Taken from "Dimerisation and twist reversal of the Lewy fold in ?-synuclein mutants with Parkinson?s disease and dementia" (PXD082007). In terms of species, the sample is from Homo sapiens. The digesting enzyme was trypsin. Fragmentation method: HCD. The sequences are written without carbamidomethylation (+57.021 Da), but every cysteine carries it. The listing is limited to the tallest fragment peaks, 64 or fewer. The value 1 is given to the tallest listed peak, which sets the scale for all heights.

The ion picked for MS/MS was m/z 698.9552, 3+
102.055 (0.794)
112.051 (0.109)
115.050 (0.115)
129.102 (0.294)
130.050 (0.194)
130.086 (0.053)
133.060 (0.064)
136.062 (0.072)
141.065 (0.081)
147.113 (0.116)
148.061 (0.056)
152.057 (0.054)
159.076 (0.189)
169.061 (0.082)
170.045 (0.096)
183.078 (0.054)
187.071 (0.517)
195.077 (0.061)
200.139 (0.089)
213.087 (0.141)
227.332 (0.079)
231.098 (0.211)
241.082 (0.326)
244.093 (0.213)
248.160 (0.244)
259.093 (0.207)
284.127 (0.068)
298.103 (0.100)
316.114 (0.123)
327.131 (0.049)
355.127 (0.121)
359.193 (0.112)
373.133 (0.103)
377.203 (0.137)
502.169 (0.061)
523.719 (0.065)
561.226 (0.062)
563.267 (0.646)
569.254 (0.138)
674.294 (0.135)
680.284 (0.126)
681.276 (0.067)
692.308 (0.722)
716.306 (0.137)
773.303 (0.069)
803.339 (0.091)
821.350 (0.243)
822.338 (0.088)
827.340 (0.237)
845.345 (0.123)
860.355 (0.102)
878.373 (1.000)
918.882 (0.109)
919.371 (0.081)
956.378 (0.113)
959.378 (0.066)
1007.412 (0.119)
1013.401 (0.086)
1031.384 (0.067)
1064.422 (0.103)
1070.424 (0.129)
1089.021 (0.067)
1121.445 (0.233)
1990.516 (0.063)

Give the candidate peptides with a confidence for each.
1. EEAKEEEEGGEGEEGEETK - near certain, 99%

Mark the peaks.
147.113 → y1 +K
248.160 → y2 +T
377.203 → y3 +E
563.267 → y5 +GE
692.308 → y6 +E
821.350 → y7 +E
878.373 → y8 +G
1007.412 → y9 +E
1064.422 → y10 +G
1121.445 → y11 +G
561.226 → y11^2
918.882 → y17^2
259.093 → b2 +EE
716.306 → b6
845.345 → b7 +E
129.102 → y1-H2O
130.086 → y1-NH3
359.193 → y3-H2O
674.294 → y6-H2O
803.339 → y7-H2O
860.355 → y8-H2O
523.719 → y10-H2O^2
681.276 → y13-H2O^2
241.082 → b2-H2O
569.254 → b5-H2O
827.340 → b7-H2O
956.378 → b8-H2O
1013.401 → b9-H2O
1070.424 → b10-H2O
102.055 → a1
231.098 → a2
115.050 → internal GG
159.076 → internal EG-CO
169.061 → internal EG-H2O
187.071 → internal EG
200.139 → internal AK
244.093 → internal EGG
298.103 → internal EEG-H2O
316.114 → internal EEG
373.133 → internal EEGG

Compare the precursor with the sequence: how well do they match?
By calculation the m/z is 698.9538, which means an error of +2.0 ppm.

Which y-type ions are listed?
y1, y2, y3, y5, y6, y7, y8, y9, y10, y11 and y17.

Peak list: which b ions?
b2, b6 and b7.